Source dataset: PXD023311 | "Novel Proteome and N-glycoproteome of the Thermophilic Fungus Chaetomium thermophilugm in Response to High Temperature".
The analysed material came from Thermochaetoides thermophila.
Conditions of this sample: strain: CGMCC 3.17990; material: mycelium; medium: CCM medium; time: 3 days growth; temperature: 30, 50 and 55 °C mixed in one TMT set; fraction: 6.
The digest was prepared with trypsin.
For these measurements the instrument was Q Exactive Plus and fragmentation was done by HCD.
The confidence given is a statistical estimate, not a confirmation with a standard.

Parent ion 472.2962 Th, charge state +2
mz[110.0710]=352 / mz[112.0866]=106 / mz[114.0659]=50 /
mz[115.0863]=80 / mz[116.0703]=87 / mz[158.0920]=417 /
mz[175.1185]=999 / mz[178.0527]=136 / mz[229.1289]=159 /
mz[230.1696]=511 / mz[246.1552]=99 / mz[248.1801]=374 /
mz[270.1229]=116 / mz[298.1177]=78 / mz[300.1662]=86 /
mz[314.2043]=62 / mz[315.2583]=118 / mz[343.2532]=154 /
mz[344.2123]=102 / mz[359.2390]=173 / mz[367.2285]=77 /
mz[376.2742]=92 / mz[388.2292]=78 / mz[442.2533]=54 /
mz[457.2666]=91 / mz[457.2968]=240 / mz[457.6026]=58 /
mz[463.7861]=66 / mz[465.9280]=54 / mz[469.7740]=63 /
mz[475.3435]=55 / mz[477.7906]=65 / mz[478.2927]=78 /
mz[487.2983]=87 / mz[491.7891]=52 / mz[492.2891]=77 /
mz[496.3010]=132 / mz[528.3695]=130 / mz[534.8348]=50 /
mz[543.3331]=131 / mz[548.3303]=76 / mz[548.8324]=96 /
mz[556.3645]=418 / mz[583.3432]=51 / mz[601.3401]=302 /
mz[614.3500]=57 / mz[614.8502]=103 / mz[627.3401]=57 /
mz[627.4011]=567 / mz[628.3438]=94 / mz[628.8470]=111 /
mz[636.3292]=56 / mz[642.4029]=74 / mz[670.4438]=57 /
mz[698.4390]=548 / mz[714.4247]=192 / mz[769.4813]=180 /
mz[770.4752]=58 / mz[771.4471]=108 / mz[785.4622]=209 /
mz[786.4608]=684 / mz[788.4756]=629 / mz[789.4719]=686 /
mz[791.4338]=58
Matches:
1. [TMT6plex]-LNVAAAR | 0.80
2. other | 0.20
Neutral mass: 942.578 Da
Assigned peaks: 175.1185 = y1, 246.1552 = y2, 388.2292 = y4, 487.2983 = y5, 601.3401 = y6, 343.2532 = b1, 457.2968 = b2, 556.3645 = b3, 627.4011 = b4, 698.4390 = b5, 769.4813 = b6, 158.0920 = y1-NH3, 229.1289 = y2-NH3, 300.1662 = y3-NH3, 315.2583 = a1, 528.3695 = a3, 670.4438 = a5, 463.7861 = prec-NH3^2+, 112.0866 = R-NH3 immonium, 230.1696 = intact tag